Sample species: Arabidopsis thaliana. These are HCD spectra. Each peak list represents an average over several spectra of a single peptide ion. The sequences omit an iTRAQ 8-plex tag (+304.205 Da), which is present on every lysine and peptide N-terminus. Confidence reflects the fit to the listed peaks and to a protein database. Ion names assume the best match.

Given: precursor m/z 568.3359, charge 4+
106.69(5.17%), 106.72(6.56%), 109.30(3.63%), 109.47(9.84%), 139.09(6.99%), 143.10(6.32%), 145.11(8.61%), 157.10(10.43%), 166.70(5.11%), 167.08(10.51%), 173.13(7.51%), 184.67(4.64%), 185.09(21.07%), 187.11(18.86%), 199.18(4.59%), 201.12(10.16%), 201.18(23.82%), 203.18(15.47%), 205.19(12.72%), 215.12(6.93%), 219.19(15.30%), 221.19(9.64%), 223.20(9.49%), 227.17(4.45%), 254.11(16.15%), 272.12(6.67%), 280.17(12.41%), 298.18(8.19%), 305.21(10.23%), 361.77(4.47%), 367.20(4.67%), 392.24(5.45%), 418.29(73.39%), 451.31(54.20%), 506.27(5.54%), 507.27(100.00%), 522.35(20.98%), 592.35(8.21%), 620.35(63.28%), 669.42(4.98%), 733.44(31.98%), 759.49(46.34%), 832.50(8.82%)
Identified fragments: 157.10 [internal SP-CO] | 167.08 [internal SP-H2O] | 173.13 [internal SI-CO] | 185.09 [internal SP] | 187.11 [internal VS] | 199.18 [internal II-CO] | 201.12 [internal SI] | 227.17 [internal II] | 254.11 [internal SPS-H2O] | 272.12 [internal SPS] | 280.17 [internal PSI-H2O] | 298.18 [internal PSI] | 305.21 [whole tag] | 392.24 [b1] | 451.31 [y1] | 507.27 [b2] | 522.35 [y2] | 592.35 [a3] | 620.35 [b3] | 669.42 [y3] | 733.44 [b4] | 832.50 [b5]
Ranked matches:
1. SDIIVSPSILSANFAK	confident
PTMs: only the fixed ones; Molecular formula: C89[13C]14H172N24[15N]2O30; Intensity explained: 61%; Cleavages seen: 8 of 15; Protein match: Ribulose-5-phosphate-3-epimerase, chloroplastic (RPE, Q9SAU2); Residues: 56-71; Taxon: Arabidopsis thaliana